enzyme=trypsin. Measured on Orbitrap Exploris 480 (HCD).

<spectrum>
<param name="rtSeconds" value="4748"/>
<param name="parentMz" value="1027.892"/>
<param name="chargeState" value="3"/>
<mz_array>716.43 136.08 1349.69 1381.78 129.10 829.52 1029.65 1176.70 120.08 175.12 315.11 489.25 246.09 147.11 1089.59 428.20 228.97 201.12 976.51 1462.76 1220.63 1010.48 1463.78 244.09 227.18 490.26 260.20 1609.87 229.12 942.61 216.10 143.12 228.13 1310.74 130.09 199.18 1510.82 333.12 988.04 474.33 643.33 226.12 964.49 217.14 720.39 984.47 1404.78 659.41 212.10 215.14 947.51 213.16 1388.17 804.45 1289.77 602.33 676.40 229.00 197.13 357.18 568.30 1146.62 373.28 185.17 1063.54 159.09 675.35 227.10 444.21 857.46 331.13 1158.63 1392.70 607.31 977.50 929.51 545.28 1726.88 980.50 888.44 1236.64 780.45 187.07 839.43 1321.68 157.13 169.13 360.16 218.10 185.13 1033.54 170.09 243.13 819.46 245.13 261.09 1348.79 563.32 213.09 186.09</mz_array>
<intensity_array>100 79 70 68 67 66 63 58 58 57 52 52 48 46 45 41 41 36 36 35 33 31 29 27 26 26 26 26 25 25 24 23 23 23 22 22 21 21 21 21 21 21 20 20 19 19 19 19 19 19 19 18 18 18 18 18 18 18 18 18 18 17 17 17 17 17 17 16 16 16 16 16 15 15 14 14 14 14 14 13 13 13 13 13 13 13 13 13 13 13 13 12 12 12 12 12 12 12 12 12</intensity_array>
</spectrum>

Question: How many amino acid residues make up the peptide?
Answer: A total of 28 residues.

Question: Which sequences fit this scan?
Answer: KIASYLNADLMEINTDLFSLIGNATLLK (99%)

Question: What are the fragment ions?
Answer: y1 (147.11) | y2 (260.20) | y3 (373.28) | y4 (474.33) | y6 (659.41) | y7 (716.43) | y8 (829.52) | y9 (942.61) | y10 (1029.65) | y11 (1176.70) | y12 (1289.77) | y13 (1404.78) | y21²⁺ (1146.62) | b5 (563.32) | b6 (676.40) | b9 (976.51) | b10 (1089.59) | b11 (1220.63) | b12 (1349.69) | b12²⁺ (675.35) | b13 (1462.76) | b15²⁺ (839.43) | y1-H2O (129.10) | y1-NH3 (130.09) | y18-H2O²⁺ (988.04) | b16-NH3²⁺ (888.44) | a12 (1321.68) | int(NTD) (331.13) | int(EIN) (357.18) | int(DLM) (360.16) | int(INTD) (444.21) | imm F (120.08) | imm Y (136.08)

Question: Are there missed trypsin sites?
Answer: The sequence shows 1: after K1.

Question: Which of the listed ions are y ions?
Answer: y1, y2, y3, y4, y6, y7, y8, y9, y10, y11, y12, y13 and y21.

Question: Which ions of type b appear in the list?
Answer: b5, b6, b9, b10, b11, b12, b13 and b15.

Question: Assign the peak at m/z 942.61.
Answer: m/z 942.61 represents y9, namely the last 9 residues (LIGNATLLK), charge 1+.